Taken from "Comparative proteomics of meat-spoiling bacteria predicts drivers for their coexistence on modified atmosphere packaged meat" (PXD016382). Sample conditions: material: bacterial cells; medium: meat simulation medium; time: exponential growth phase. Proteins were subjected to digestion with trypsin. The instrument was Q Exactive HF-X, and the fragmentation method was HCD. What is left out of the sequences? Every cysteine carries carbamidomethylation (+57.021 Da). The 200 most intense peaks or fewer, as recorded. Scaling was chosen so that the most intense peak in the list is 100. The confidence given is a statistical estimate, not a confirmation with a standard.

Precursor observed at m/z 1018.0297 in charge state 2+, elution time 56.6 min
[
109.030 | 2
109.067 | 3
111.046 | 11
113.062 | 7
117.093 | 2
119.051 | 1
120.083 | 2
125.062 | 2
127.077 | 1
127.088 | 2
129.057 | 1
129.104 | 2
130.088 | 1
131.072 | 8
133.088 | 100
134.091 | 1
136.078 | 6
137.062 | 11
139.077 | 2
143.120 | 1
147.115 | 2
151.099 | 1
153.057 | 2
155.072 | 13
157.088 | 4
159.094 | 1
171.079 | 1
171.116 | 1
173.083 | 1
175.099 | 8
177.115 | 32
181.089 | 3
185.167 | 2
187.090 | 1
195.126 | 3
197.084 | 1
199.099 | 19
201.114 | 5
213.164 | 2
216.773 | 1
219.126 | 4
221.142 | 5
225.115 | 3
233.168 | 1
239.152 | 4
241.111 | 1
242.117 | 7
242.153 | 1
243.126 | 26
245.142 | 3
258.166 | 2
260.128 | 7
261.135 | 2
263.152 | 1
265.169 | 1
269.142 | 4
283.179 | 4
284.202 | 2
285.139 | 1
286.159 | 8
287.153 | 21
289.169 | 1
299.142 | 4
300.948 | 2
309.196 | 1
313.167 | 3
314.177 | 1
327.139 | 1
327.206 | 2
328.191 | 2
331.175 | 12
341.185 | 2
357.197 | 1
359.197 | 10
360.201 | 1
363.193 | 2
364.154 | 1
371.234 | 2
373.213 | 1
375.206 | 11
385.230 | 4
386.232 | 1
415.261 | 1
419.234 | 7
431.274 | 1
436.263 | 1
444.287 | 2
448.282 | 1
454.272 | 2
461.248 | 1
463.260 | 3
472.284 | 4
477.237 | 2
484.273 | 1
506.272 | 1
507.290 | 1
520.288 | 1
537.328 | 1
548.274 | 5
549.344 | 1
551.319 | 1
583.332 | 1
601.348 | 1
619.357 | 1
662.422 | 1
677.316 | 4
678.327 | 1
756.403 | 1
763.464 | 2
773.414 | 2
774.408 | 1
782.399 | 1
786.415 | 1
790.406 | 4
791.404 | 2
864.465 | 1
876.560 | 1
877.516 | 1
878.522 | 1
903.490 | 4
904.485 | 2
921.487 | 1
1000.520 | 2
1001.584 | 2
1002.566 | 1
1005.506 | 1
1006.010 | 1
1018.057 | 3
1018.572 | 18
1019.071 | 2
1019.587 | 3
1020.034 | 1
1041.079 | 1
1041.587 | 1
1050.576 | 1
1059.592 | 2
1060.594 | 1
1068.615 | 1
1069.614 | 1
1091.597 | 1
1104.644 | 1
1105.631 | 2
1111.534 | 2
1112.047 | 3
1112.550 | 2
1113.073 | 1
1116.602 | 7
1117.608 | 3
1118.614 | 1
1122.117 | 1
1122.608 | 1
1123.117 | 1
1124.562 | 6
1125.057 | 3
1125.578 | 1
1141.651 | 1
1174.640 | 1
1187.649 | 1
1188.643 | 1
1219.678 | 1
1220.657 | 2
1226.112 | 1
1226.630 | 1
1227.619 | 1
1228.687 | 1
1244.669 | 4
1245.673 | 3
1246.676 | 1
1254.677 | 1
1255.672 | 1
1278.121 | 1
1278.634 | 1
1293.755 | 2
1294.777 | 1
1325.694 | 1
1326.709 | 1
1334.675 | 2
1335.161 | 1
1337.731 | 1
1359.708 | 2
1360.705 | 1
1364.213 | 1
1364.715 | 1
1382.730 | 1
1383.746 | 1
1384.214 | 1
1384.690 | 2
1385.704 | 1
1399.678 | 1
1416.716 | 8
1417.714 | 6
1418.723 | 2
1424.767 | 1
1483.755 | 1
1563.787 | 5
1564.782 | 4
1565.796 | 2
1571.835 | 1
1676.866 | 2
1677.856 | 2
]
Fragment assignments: 359.197 -> b4, 1416.716 -> y15, 260.128 -> b3, 242.117 -> b3-18, 1116.602 -> y11, 1417.714 -> y15+i, 1563.787 -> y16, 548.274 -> y5, 1244.669 -> y13, 1564.782 -> y16+i, 472.284 -> b5, 677.316 -> y6, 903.490 -> y8, 790.406 -> y7, 1117.608 -> y11+i, 1245.673 -> y13+i, 477.237 -> y4, 147.115 -> y1, 120.083 -> imm(F), 1359.708 -> y14, 1418.723 -> y15+2i, 1059.592 -> y10, 791.404 -> y7+i, 454.272 -> b5-18, 363.193 -> y3, 129.104 -> y1-18, 444.287 -> a5, 341.185 -> b4-18, 1676.866 -> y17, 1677.856 -> y17+i, 1565.796 -> y16+2i, 1360.705 -> y14+i, 1187.649 -> y12, 360.201 -> b4+i, 171.079 -> b2-18, 1246.676 -> y13+2i, 619.357 -> b6, 601.348 -> b6-18, 782.399 -> y16^2, 1060.594 -> y10+i, 1002.566 -> y9, 1188.643 -> y12+i, 130.088 -> y1-17, 1118.614 -> y11+2i, 1399.678 -> y15-17
Hits:
- STAVLFGDGAGGVLLEANSEK (fairly high, 90%)
Modifications: none
Mass error: +8.8 ppm
Intensity explained: 20%
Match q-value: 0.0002
Protein match: Beta-ketoacyl-[acyl-carrier-protein] synthase III (fabH, A0AAW9JUG5)
Species: Carnobacterium maltaromaticum
Precursor neutral mass: 2034.045 Da
Residues whose order the peaks leave open: S1-A3, S19-E20